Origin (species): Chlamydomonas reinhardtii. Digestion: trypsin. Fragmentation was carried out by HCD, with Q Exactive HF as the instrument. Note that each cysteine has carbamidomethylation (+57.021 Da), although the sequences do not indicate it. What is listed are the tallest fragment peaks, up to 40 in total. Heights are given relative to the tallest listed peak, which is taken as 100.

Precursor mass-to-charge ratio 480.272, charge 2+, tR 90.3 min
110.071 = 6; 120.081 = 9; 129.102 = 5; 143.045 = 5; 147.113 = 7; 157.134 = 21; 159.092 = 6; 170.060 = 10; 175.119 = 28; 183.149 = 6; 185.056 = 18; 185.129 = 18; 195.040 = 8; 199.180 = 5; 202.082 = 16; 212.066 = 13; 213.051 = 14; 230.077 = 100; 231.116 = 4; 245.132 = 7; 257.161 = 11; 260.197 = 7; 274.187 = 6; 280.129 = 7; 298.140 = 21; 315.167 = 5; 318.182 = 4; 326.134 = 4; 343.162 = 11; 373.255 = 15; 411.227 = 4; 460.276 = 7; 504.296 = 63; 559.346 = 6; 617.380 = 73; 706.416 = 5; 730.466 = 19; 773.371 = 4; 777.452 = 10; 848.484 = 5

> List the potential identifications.
DNILMVVR
Confidence in the match: confident

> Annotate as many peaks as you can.
y1 175.119
y2 274.187
y3 373.255
y4 504.296
y5 617.380
y6 730.466
b2 230.077
b3 343.162
y2-17 257.161
b2-18 212.066
b2-17 213.051
b3-17 326.134
a2 202.082
a3 315.167
internal MV 231.116
internal LM 245.132